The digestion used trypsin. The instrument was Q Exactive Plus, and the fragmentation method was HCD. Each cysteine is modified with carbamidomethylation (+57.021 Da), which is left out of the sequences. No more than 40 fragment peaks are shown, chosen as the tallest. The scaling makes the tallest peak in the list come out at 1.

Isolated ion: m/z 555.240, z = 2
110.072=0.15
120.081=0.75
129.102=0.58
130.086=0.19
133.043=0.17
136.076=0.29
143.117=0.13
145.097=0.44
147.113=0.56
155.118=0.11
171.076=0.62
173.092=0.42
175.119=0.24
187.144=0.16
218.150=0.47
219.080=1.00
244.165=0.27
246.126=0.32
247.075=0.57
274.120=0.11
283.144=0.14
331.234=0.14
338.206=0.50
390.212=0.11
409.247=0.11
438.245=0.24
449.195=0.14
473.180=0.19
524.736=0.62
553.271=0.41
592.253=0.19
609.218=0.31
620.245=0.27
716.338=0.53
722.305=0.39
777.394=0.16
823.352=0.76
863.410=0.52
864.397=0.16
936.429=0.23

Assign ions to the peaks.
- 147.113: y1 +K
- 244.165: y2 +P
- 438.245: y4 +GH
- 553.271: y5 +D
- 716.338: y6 +Y
- 863.410: y7 +F
- 247.075: b2 +DM
- 129.102: y1-H2O
- 130.086: y1-NH3
- 473.180: b8-H2O 2+
- 219.080: a2
- 110.072: imm. H
- 120.081: imm. F
- 136.076: imm. Y

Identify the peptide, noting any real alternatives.
DMFYDGHPK
Posterior probability: 99%

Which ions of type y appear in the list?
y1, y2, y4, y5, y6 and y7.

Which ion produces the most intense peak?
m/z 219.080 is a2: the first 2 residues (DM), charge 1+, minus CO.

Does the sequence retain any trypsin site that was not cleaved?
Count: 0.